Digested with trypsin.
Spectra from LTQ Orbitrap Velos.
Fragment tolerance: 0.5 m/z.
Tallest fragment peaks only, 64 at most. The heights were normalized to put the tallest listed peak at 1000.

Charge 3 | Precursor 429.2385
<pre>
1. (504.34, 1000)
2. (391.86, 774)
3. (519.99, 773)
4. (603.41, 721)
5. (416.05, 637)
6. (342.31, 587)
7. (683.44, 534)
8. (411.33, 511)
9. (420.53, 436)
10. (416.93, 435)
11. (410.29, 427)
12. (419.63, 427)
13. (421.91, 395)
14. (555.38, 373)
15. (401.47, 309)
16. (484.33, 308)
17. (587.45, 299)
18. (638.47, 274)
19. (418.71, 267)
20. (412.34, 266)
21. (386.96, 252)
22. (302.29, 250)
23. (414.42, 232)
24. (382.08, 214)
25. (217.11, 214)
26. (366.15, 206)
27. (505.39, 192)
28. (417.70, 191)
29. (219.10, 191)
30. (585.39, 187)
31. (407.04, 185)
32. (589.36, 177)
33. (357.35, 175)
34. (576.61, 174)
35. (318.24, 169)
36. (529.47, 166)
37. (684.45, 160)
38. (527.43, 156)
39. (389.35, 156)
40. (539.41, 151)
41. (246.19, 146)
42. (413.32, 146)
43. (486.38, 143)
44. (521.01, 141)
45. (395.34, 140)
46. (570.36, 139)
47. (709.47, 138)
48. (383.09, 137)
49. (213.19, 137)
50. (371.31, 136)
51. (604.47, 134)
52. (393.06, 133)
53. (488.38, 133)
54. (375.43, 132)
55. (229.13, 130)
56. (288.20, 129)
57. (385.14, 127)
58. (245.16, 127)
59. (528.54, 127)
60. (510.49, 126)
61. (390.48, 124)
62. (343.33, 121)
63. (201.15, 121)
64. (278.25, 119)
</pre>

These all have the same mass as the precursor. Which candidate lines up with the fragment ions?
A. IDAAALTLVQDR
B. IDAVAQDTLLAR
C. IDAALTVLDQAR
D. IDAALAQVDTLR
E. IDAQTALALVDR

Pick D, IDAALAQVDTLR. Counting the matched b and y ions gives 5 for A, 3 for B, 9 for C, 13 for D and 4 for E.

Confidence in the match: very strong, 99%
Ions assigned: 201.15 [a2+], 229.13 [b2+], 278.25 [b6++], 288.20 [y2+], 342.31 [b7++], 371.31 [b4+ or y3-H2O+], 389.35 [y3+], 391.86 [b8++], 484.33 [b5+], 504.34 [y4+], 505.39 [y4+ iso1], 529.47 [y10++], 555.38 [b6+], 585.39 [y5-H2O+], 603.41 [y5+], 604.47 [y5+ iso1], 683.44 [b7+], 684.45 [b7+ iso1]